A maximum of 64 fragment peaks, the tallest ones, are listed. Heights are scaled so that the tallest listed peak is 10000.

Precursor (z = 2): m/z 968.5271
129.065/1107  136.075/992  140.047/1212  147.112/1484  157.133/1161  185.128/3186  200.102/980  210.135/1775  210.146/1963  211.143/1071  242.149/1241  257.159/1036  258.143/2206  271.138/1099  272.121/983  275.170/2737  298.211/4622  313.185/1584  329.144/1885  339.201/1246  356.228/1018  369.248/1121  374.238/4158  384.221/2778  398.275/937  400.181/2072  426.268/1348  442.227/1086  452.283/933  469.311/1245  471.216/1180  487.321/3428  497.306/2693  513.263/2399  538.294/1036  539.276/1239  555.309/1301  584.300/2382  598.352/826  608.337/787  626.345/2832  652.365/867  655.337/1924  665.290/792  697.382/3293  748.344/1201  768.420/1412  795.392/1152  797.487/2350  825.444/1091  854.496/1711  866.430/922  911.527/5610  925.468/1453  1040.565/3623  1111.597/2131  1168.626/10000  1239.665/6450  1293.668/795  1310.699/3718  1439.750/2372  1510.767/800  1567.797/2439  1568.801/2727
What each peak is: y1 147.112, y2 275.170, y3 374.238, y4 487.321, y7 797.487, y8 854.496, y9 911.527, y10 1040.565, y11 1111.597, y12 1168.626, y13 1239.665, y14 1310.699, y15 1439.750, y16 1510.767, y17 1567.797, b2 185.128, b3 298.211, b4 369.248, b5 426.268, b6 497.306, b7 626.345, b8 697.382, b9 768.420, b10 825.444, y2-H2O 257.159, y2-NH3 258.143, y3-H2O 356.228, y4-H2O 469.311, y14-NH3 1293.668, b7-H2O 608.337, a2 157.133, a5 398.275, a7 598.352, AG internal 129.065, AGA internal 200.102, LAG internal 242.149, AAGA internal 271.138, AEA internal 272.121, LAGA internal 313.185, AGAE internal 329.144, y17 isotope 1568.801
Assignment: ALLAGAEAAGAEGGPNVIVQK [very high]
PTMs: none
Calculated monoisotopic mass: 1935.0425 Da
Precursor mass error: -1.5 ppm
Cleavages seen: 17 of 20
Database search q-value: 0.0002
Order not fixed by the main ion series: A1-L2, P15-V17

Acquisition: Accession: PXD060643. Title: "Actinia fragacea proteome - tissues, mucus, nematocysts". The specimen is from Actinia fragacea. Recorded for this sample: extract: SDT buffer protein extract, trypsin digest. Peptides were generated by digestion with trypsin. These spectra were measured on Q Exactive HF.